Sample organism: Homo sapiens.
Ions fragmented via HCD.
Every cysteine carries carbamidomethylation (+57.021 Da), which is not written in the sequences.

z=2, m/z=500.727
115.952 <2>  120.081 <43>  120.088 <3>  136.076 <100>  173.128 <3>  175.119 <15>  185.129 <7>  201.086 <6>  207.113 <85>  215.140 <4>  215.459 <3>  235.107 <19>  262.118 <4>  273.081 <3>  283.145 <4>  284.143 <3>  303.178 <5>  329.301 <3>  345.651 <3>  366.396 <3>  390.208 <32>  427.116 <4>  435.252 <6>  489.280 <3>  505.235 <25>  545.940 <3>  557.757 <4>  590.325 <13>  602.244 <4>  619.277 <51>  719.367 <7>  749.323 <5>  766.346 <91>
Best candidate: AYFNDSQR [99%]
Modified residues: none
Formula: C43H61N13O15
Matched intensity: 84%
Neutral mass: 999.439 Da
Labelled peaks:
115.952 <2> [unassigned]  120.081 <43> [imm. F]  120.088 <3> [unassigned]  136.076 <100> [imm. Y]  173.128 <3> [unassigned]  175.119 <15> [y1]  185.129 <7> [unassigned]  201.086 <6> [unassigned]  207.113 <85> [a2]  215.140 <4> [unassigned]  215.459 <3> [unassigned]  235.107 <19> [b2]  262.118 <4> [internal FN]  273.081 <3> [unassigned]  283.145 <4> [unassigned]  284.143 <3> [unassigned]  303.178 <5> [y2]  329.301 <3> [unassigned]  345.651 <3> [unassigned]  366.396 <3> [unassigned]  390.208 <32> [y3]  427.116 <4> [unassigned]  435.252 <6> [unassigned]  489.280 <3> [unassigned]  505.235 <25> [y4]  545.940 <3> [unassigned]  557.757 <4> [unassigned]  590.325 <13> [unassigned]  602.244 <4> [unassigned]  619.277 <51> [y5]  719.367 <7> [unassigned]  749.323 <5> [y6-NH3]  766.346 <91> [y6]